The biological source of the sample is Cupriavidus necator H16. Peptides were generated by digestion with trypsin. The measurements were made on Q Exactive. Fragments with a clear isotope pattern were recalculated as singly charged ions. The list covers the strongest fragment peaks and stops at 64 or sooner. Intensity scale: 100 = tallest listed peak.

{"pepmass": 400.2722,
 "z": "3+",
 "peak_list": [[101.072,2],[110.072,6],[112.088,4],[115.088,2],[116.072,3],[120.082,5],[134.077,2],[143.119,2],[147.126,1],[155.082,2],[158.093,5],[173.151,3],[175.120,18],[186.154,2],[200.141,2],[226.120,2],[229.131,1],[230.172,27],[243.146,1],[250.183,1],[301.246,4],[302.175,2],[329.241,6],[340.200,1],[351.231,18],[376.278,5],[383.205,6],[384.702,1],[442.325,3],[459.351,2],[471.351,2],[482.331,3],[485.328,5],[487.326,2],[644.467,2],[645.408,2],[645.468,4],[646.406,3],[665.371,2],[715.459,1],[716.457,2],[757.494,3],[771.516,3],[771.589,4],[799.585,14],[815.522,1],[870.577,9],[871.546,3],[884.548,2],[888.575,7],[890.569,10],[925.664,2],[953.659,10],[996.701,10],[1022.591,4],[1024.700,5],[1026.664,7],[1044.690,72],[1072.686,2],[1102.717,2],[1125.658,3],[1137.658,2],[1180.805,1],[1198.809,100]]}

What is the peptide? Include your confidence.
[TMT6plex]-VLK[TMT6plex]PGAR, probability 98%

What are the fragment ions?
1198.81	parent
230.17	cleaved tag
175.12	y1
799.59	b3
953.66	b5
996.70	a6
870.58	y6
329.24	b1
383.21	y4-17
1024.70	b6
158.09	y1-17
771.59	a3
112.09	imm(R-17)
301.25	a1
442.33	b2
757.49	y5
925.66	a5
229.13	y2-17

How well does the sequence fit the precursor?
The error is -1.3 ppm relative to the theoretical m/z of 400.2727.

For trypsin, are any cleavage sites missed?
No missed cleavages.

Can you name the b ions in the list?
b1, b2, b3, b5 and b6.